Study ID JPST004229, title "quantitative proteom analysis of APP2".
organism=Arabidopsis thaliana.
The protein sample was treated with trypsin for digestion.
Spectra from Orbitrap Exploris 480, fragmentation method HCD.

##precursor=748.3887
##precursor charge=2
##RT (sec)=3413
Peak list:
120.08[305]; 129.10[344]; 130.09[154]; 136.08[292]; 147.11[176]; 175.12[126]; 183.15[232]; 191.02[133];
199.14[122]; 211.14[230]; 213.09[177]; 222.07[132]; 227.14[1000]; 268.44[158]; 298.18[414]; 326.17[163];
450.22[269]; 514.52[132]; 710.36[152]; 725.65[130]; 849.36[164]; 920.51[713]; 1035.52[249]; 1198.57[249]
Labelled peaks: y1 147.11, y4 450.22, y6 710.36, y8 920.51, y9 1035.52, b2 227.14, b3 298.18, y1-H2O 129.10, y1-NH3 130.09, a2 199.14, int PL-CO 183.15, int PL 211.14, int DP 213.09, Imm-F 120.08, Imm-Y 136.08
Top candidate: (+42.01)-ALAYDPLFITSDK 0.99
Mods: acetylation on the N-terminus | Elemental formula: C70H106N14O22 | Calculated mass: 1494.7606 Da | Precursor mass error: +1.5 ppm | Share of listed intensity explained: 78% | Bond coverage: 7 of 12 | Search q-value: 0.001 | Neutral mass: 1494.763 Da